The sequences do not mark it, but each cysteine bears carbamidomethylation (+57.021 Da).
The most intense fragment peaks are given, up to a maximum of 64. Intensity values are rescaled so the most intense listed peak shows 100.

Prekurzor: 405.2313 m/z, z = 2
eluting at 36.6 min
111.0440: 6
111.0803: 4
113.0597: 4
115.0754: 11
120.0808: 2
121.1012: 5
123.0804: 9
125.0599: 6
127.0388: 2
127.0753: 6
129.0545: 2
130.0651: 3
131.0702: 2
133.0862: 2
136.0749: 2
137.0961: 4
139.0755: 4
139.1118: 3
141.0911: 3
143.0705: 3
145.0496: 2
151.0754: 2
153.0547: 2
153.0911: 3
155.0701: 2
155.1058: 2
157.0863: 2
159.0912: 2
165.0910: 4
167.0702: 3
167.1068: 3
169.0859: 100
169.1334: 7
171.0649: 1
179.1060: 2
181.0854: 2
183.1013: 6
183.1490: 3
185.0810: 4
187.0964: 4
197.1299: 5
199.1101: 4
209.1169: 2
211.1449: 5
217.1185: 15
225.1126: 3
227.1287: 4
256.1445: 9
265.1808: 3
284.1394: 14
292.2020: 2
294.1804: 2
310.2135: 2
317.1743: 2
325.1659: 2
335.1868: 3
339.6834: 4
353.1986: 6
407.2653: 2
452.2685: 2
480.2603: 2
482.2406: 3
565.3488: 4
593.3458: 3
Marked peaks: no assignments
Potential peptides: none found
Neutral mass: 808.448 Da

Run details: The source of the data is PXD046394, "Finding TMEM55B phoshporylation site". Sample: Homo sapiens. The sample: strain: U2OS; material: cells; genotype: TMEM55B wild type-GFP expression (adenovirus); extract: GFP pull-down, gel band, chymotrypsin digest. Instrument = Orbitrap Fusion Lumos; fragmentation = HCD.